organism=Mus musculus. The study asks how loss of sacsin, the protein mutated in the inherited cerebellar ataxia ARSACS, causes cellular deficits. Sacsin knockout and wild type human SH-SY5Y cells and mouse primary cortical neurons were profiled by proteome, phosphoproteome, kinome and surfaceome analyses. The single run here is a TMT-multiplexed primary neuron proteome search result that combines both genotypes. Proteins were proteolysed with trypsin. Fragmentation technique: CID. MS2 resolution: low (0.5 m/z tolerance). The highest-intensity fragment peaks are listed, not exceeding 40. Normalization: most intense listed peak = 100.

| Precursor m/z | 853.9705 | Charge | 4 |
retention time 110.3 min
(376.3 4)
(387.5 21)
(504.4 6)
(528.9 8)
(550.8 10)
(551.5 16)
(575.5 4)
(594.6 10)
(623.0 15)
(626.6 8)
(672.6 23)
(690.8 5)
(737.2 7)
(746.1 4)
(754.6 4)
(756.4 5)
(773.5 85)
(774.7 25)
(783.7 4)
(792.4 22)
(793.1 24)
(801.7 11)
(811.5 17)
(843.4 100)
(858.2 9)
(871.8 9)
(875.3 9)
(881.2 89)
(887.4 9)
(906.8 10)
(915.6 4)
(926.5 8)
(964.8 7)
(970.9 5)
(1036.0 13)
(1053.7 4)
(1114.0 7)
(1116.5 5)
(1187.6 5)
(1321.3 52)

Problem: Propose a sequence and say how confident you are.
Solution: {"[TMT6plex]-NIADLMTQAGVEELDPENK[TMT6plex]IPTAQK[TMT6plex]": "99%"}

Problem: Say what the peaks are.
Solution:
- y5, 773.5
- y5 M+1, 774.7
- b11++, 672.6
- b13-H2O++ or y10++, 792.4
- y5++, 387.5
- y14++, 1036.0
- b13++, 801.7
- y12++ or b15-H2O++, 906.8
- b9++, 594.6
- b6, 887.4
- b14++, 858.2
- y16++, 1114.0
- y2, 504.4
- b9, 1187.6
- y13++, 970.9
- b8, 1116.5
- y14+++, 690.8
- y1, 376.3
- b15++, 915.6
- y3, 575.5